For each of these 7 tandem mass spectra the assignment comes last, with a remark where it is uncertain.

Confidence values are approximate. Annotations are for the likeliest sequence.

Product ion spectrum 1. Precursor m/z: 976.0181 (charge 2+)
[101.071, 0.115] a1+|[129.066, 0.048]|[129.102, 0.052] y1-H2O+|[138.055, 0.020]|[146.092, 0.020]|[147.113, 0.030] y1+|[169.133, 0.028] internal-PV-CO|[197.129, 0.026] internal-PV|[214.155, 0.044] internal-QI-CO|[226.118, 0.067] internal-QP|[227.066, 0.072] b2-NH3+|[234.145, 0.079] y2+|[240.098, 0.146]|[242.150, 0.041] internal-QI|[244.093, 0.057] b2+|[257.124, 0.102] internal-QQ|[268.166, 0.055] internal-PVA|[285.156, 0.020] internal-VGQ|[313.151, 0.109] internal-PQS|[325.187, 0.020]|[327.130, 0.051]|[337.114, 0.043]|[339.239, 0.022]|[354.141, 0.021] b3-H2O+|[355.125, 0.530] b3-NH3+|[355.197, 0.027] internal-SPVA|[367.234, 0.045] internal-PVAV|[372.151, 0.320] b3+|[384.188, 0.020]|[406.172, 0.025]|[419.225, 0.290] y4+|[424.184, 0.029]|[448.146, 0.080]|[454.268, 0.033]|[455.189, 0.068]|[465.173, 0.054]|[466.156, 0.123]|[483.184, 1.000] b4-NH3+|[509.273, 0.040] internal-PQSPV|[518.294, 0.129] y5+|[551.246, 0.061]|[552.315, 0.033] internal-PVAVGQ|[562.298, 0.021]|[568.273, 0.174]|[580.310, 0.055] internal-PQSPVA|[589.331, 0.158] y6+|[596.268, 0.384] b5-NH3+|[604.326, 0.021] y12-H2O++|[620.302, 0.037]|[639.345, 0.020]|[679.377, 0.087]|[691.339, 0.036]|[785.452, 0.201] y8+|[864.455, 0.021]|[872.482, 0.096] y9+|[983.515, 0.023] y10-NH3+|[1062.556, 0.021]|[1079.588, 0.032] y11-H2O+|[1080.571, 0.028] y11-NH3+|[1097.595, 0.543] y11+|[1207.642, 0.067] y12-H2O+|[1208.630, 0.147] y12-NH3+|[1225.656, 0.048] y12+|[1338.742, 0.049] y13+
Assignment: QDQQIIQPQSPVAVGQSK
Confidence: very high, 99%
Also possible: n/a
Mods: none; Precursor error: +2.4 ppm; Bonds covered: 12 of 17; Protein match: Fibronectin (FN1, Q28377)

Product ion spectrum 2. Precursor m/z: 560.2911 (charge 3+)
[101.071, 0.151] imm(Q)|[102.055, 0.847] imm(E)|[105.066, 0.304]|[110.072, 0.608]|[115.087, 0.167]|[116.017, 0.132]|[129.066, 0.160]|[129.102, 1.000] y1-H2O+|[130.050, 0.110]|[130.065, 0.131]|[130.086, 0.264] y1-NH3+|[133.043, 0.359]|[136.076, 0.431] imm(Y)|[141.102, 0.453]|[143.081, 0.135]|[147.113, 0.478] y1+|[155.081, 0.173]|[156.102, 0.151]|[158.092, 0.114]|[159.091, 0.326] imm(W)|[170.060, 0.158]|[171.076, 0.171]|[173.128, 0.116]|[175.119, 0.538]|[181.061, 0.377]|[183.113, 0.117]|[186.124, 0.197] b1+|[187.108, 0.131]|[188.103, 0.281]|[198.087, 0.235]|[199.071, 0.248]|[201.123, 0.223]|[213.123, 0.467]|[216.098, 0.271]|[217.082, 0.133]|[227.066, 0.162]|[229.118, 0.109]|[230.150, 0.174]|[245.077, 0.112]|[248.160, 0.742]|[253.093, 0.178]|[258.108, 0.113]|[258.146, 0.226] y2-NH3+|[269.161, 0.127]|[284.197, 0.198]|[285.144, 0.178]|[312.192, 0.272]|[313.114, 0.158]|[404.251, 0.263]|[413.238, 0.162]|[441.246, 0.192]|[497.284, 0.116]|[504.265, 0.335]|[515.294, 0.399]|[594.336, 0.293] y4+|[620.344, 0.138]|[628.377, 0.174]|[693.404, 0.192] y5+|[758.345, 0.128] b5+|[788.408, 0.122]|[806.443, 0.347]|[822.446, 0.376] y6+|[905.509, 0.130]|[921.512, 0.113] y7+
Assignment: [+57.0215]-KWQEEVEVYRQK
Confidence: low, 55%
Also possible: KWQEE[+57.0215]VEVYRQK - very low, 5%; KWQE[+57.0215]EVEVYRQK - very low, 5%
Too few site-determining ions to place the modification firmly.

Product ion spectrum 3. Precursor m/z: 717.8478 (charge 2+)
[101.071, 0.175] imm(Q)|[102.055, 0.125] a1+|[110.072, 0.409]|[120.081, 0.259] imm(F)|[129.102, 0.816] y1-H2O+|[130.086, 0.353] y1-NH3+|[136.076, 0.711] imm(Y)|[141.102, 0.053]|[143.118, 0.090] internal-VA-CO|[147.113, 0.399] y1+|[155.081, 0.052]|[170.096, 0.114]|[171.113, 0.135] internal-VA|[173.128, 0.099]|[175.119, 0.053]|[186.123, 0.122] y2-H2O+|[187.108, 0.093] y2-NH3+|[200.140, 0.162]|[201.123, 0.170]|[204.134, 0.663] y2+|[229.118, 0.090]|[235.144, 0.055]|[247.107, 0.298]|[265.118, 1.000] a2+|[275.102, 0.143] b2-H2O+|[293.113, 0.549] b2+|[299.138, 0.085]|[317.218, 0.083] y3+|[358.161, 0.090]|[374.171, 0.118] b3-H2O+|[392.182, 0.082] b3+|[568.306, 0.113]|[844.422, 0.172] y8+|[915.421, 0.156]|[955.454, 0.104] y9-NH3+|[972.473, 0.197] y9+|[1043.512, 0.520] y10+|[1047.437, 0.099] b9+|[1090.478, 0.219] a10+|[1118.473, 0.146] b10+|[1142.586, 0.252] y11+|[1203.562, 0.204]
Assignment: EYVAQFEASALGK and a sodium ion in place of a proton (+21.982 Da), position not fixed by the fragments
Confidence: high, 90%
Also possible: n/a
Protein match: Apolipoprotein A-I (APOA1, A0A9L0RR06)

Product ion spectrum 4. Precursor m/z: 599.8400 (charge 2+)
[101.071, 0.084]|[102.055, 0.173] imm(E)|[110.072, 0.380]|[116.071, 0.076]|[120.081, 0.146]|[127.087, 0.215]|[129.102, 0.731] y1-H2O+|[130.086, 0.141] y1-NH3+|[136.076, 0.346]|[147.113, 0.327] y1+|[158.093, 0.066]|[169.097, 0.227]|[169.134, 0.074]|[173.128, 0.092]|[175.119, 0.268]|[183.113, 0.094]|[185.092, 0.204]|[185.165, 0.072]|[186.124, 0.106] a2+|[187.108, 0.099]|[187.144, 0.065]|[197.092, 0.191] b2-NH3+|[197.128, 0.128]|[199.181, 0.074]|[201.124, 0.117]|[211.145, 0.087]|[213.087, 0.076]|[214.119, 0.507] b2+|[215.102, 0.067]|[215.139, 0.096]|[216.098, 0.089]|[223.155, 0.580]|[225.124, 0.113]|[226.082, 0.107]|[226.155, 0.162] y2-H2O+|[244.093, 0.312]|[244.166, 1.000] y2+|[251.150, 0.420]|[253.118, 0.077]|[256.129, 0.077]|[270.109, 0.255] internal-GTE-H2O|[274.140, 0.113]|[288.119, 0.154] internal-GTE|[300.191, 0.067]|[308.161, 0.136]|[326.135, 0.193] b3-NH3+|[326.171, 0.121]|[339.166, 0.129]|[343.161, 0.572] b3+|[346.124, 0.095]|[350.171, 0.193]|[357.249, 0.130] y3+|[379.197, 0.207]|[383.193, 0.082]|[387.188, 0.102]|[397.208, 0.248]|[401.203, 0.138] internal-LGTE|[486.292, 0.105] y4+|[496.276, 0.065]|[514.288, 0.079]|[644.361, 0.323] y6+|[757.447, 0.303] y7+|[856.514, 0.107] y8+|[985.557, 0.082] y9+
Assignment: VNEVLGTELPK
Confidence: very high, 99%
Also possible: n/a
Mods: none; Precursor error: +4.1 ppm; Bonds covered: 8 of 10; Protein match: Complement C1s subcomponent (C1S, A0A9L0SXE9)

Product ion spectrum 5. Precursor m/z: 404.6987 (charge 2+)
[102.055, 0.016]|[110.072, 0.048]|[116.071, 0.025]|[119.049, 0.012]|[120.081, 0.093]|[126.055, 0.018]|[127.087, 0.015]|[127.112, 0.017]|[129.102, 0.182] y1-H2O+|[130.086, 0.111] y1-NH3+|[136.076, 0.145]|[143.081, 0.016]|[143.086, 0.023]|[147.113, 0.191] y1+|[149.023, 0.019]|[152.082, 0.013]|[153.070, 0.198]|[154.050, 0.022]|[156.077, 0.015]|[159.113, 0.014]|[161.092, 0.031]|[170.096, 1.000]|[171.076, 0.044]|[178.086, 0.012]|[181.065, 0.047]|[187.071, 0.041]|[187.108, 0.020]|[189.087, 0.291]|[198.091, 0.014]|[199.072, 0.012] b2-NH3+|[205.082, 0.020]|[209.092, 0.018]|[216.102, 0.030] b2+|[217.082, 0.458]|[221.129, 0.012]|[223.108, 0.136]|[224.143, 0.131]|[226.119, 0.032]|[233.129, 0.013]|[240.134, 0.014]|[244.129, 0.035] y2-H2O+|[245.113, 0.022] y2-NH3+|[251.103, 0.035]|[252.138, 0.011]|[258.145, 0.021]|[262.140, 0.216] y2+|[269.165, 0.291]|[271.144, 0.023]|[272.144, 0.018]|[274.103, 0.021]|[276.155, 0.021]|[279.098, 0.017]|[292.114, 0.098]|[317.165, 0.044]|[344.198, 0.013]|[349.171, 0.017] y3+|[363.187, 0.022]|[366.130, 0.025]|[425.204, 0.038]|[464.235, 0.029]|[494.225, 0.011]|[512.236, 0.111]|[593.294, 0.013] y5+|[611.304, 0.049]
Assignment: TNMLSDK
Confidence: low, 50%
Also possible: n/a

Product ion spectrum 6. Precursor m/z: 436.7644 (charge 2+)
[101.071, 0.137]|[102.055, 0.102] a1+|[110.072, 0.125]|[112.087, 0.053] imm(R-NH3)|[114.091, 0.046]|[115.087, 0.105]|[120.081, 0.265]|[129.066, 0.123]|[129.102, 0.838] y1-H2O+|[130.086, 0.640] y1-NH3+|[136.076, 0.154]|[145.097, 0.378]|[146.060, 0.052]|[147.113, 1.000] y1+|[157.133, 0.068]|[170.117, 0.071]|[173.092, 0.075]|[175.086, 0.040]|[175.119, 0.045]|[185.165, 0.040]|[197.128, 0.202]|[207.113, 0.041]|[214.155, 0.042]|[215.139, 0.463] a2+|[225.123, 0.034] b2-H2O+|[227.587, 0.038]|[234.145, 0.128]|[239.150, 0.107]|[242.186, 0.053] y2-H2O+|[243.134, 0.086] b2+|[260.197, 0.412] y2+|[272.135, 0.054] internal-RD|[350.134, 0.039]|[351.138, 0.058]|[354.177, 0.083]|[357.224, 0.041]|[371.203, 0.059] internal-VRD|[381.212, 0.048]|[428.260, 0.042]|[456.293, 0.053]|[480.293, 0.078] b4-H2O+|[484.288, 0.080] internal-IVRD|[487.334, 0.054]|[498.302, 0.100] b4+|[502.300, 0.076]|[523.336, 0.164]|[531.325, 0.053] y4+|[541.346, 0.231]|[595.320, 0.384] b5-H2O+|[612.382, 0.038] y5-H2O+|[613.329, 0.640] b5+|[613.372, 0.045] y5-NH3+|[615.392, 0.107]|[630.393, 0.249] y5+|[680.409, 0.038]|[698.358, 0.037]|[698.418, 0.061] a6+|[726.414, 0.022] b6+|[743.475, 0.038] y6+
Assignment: EIVRDIK
Confidence: high, 90%
Also possible: n/a
Mods: none; Precursor error: +1.8 ppm; Bonds covered: 6 of 6

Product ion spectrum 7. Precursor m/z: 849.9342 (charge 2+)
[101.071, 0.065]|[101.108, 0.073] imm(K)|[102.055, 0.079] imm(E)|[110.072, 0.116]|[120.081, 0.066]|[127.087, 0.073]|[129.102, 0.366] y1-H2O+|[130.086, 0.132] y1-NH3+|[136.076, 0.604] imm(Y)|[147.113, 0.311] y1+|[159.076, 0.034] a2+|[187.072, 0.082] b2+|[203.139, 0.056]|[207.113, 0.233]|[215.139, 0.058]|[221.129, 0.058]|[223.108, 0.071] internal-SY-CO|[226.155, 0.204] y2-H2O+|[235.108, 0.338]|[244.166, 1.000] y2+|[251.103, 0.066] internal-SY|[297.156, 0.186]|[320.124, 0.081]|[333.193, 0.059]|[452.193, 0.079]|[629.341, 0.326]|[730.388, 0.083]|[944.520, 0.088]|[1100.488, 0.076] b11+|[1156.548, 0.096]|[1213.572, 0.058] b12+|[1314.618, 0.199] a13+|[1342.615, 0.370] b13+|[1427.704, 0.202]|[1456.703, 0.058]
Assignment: ADLSYDVGVSALEIPK with a sodium ion in place of a proton (+21.982 Da); the site is not settled
Confidence: low, 40%
Also possible: n/a

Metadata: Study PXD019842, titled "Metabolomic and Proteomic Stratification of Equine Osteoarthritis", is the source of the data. Sample from Equus caballus. Synovial fluid treated with hyaluronidase and filtered; native or ProteoMiner-depleted; trypsin (plus Lys-C for depleted) digestion; nanoLC Q Exactive, 60, 90 or 120 min gradients. The proteins had been digested by trypsin. Acquisition instrument: Q Exactive.